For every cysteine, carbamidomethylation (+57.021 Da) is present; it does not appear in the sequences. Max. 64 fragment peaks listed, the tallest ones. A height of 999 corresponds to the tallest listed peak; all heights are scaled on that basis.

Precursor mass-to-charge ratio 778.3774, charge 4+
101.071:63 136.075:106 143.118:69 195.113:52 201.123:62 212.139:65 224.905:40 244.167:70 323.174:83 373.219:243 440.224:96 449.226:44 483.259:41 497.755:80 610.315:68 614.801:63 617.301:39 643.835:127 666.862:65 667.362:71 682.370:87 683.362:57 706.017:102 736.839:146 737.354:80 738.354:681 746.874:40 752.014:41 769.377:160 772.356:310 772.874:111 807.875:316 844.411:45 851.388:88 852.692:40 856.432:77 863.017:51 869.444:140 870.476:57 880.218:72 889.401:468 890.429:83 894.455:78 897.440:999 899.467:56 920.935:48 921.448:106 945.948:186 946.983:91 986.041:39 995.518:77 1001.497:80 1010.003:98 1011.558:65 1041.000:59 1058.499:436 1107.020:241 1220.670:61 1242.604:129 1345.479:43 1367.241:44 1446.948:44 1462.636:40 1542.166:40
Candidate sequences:
1. IRGPEESQPPQLYAADEEEAPGTRDPTR selected as M+1, 90%
Mods: none | Cleavages seen: 11 of 27 | Protein: Exosome complex component MTR3 (EXOSC6, Q5RKV6) | Species: Homo sapiens
Labelled peaks:
101.071 63 imm. Q
136.075 106 imm. Y
143.118 69 ?
195.113 52 internal-PP
201.123 62 ?
212.139 65 ?
224.905 40 ?
244.167 70 ?
323.174 83 internal-QPP
373.219 243 y3
440.224 96 b8-18(2+)
449.226 44 b8(2+)
483.259 41 ?
497.755 80 b9(2+)
610.315 68 b11(2+)
614.801 63 y11(2+)
617.301 39 ?
643.835 127 ?
666.862 65 b12(2+)
667.362 71 b12(2+) 13C
682.370 87 ?
683.362 57 ?
706.017 102 ?
736.839 146 y13(2+)
737.354 80 ?
738.354 681 y20(3+)
746.874 40 ?
752.014 41 ?
769.377 160 b7
772.356 310 y14(2+)
772.874 111 ?
807.875 316 y15(2+)
844.411 45 ?
851.388 88 ?
852.692 40 ?
856.432 77 ?
863.017 51 ?
869.444 140 a8
870.476 57 ?
880.218 72 ?
889.401 468 y16(2+)
890.429 83 ?
894.455 78 ?
897.440 999 b8
899.467 56 y8
920.935 48 ?
921.448 106 ?
945.948 186 y17(2+)
946.983 91 ?
986.041 39 ?
995.518 77 ?
1001.497 80 ?
1010.003 98 ?
1011.558 65 ?
1041.000 59 ?
1058.499 436 y19(2+)
1107.020 241 y20(2+)
1220.670 61 ?
1242.604 129 ?
1345.479 43 ?
1367.241 44 ?
1446.948 44 ?
1462.636 40 ?
1542.166 40 ?

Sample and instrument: The sample is from Homo sapiens. Peptides were generated by digestion with trypsin. Tandem mass spectra were obtained by HCD.